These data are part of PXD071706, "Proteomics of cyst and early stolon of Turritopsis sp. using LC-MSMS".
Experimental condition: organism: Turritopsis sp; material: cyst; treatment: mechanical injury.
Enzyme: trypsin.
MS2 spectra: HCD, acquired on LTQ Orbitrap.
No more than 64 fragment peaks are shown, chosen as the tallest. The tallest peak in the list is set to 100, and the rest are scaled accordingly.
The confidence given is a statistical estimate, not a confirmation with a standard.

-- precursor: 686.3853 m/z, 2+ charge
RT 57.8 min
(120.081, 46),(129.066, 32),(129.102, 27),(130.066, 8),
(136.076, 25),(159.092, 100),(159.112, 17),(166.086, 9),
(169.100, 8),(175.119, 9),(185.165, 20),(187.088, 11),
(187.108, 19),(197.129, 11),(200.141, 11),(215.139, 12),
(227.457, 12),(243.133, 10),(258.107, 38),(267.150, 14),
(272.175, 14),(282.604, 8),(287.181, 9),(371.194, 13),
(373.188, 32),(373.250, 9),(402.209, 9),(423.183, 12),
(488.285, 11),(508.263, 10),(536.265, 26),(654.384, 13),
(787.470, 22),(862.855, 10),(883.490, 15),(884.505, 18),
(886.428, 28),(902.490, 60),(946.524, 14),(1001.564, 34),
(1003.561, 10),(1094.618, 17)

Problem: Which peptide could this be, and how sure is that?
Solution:
1. GAELVDSVLDVVR | 0.99

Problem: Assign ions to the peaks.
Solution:
902.490: y8
258.107: b3
1001.564: y9
129.066: b2
787.470: y7
371.194: b4
488.285: y4
175.119: y1
373.250: y3

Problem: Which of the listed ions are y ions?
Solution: y1, y3, y4, y7, y8 and y9.

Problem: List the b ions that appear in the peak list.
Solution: b2, b3 and b4.